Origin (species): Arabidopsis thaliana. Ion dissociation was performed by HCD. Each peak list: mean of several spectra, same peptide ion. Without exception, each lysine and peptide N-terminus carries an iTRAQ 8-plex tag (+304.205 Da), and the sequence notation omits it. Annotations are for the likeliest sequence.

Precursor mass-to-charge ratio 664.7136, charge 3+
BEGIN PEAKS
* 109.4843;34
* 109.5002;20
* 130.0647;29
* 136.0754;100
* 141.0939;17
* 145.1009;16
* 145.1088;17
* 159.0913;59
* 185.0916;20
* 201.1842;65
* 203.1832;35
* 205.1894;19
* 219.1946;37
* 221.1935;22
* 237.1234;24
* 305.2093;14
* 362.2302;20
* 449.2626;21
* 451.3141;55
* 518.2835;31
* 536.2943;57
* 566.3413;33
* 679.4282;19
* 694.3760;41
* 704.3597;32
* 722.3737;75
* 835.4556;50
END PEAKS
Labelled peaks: 451.3141 [y1 +K], 566.3413 [y2 +D], 679.4282 [y3 +L], 362.2302 [b1 +G], 449.2626 [b2 +S], 536.2943 [b3 +S], 722.3737 [b4 +W], 835.4556 [b5 +L], 518.2835 [b3-H2O], 704.3597 [b4-H2O], 694.3760 [a4], 136.0754 [immonium Y], 159.0913 [immonium W], 305.2093 [whole tag]
Best match: GSSWLLTTYLDK
Confidence: 0.99
Mods: only the fixed ones; Formula: C78[13C]14H146N20[15N]2O26; Theoretical neutral mass: 1991.1189 Da; Protein match: Probable plastid-lipid-associated protein 3, chloroplastic (PAP3, O82291)